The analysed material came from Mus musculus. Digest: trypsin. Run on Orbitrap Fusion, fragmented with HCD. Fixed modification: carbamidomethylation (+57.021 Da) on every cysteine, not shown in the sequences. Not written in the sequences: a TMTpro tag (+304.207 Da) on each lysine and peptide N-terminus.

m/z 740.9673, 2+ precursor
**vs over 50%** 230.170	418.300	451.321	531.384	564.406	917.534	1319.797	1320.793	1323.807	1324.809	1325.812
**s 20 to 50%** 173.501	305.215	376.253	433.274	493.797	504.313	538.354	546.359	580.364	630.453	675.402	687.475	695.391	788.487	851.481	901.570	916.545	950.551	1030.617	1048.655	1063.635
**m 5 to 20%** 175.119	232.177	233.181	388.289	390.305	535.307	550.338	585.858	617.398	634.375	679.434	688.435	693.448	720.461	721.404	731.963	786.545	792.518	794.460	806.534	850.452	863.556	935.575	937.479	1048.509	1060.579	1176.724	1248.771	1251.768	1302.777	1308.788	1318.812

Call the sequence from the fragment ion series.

The precursor, m/z 740.9673 with charge state 2+, has neutral mass 1479.920 Da.

y ladder, read from the C-terminal end, beginning with water plus a proton (19.018):
y1 451.321: +432.303 = K(+304.21)
y2 580.364: +129.043 = E
y3 695.391: +115.027 = D
y4 794.460: +99.069 = V
y5 851.481: +57.021 = G
y6 950.551: +99.070 = V
y7 1063.635: +113.084 = L/I
From the final y ion to the whole peptide (MH+): 417.29 = L/I with the terminal +304.21

b ions in order from the N-terminus, measured from a proton (1.007):
b1 418.300: +417.293 = L/I with the terminal +304.21
b2 531.384: +113.084 = L/I
b3 630.453: +99.069 = V
b4 687.475: +57.022 = G
b5 786.545: +99.070 = V
b6 901.570: +115.025 = D
b7 1030.617: +129.047 = E
What remains between the final b ion and the whole peptide (MH+, less water)? 432.30 = K(+304.21)

The peptide assignment is LLVGVDEK, for which the calculated mass is 1479.916 Da. These steps cannot tell L from I.

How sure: confident, 99%
Annotated peaks: {"tag ion": 305.215, "a1+": 390.305, "b1+": 418.300, "y1+": 451.321, "b2+": 531.384, "y2+": 580.364, "b3+": 630.453, "b4+": 687.475, "y3+": 695.391, "parent-H2O++": 731.963, "b5+": 786.545, "y4+": 794.460, "y5+": 851.481, "b6+": 901.570, "y6+": 950.551, "b7+": 1030.617, "y7+": 1063.635}